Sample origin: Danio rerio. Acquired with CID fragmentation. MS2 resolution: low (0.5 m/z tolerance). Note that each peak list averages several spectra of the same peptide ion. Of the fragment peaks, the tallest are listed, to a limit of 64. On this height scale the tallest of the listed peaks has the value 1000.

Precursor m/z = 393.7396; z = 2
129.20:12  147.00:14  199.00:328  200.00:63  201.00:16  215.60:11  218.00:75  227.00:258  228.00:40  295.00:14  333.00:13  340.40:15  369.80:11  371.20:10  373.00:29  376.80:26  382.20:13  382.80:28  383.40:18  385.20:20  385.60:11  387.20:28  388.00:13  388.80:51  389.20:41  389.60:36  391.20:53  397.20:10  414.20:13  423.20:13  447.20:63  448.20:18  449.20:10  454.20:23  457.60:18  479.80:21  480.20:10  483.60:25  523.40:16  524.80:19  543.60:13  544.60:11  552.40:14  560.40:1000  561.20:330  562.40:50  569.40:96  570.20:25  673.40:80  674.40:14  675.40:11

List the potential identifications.
ILLNDAK - 99%

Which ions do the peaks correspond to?
mz,ion
199.00,a2
218.00,y2
227.00,b2
447.20,y4
448.20,y4 13C
454.20,b4
560.40,y5
569.40,b5
673.40,y6
674.40,y6 13C

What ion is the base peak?
The peak at m/z 560.40 is y5: the last 5 residues (LNDAK), charge 1+.

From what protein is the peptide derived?
All-trans-retinol 13,14-reductase (retsat, Q5BLE8), residues 318 to 324.

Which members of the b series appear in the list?
b2, b4 and b5.

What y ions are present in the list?
y2, y4, y5 and y6.